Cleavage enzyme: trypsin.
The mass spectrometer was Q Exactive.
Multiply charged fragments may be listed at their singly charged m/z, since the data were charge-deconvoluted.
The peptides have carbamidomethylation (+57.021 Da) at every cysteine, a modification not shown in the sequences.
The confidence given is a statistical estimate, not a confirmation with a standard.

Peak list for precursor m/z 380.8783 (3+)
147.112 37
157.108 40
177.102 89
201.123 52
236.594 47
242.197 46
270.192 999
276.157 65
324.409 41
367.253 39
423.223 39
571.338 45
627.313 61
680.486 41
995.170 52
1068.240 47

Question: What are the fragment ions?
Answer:
mz,ion
270.19,b(2)
276.16,y(2)
627.31,y(5)
242.20,a(2)
571.34,b(5)
423.22,y(3)
147.11,y(1)

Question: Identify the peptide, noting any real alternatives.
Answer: RIPFGFFEK [0.99]

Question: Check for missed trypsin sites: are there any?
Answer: Missed cleavages: 1; C-terminal to R1.

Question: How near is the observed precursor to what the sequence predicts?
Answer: Computed m/z 380.8782, giving +0.3 ppm error.

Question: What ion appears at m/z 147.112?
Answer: The peak at m/z 147.112 is assigned to y(1), which represents the last residue (K), charge 1+.